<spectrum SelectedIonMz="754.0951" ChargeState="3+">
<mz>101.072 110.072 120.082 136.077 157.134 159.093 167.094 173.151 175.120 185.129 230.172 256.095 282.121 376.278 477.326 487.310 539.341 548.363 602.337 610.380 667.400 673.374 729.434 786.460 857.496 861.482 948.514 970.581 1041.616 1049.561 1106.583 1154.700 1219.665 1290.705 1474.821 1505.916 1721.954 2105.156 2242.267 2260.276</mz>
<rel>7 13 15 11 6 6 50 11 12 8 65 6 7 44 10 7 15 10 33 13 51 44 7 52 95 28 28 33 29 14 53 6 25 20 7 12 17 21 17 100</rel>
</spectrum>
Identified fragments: 110.072 = imm. H, 136.077 = imm. Y, 157.134 = internal AL-CO, 185.129 = internal AL, 230.172 = cleaved tag, 282.121 = internal SH[+57.0215], 376.278 = y1, 487.310 = b3, 539.341 = y2, 602.337 = b4, 610.380 = y3, 667.400 = y4, 673.374 = b5, 786.460 = b6, 857.496 = b7, 861.482 = y5, 948.514 = y6, 970.581 = b8, 1041.616 = b9, 1049.561 = y7, 1106.583 = y8, 1154.700 = b10, 1219.665 = y9, 1290.705 = y10, 1474.821 = y12, 1721.954 = b16, 2260.276 = precursor
Suggested sequence: [+229.1629]-TGVDALAIAIGTSH[+57.0215]GAYK[+229.1629] (favoured)

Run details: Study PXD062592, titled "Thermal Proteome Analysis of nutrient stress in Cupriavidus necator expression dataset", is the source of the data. Species: Cupriavidus necator H16. The sample: strain: H16; material: cells. Digestion protease: trypsin. Acquisition instrument: Q Exactive. Fragments with a clear isotope pattern were recalculated as singly charged ions.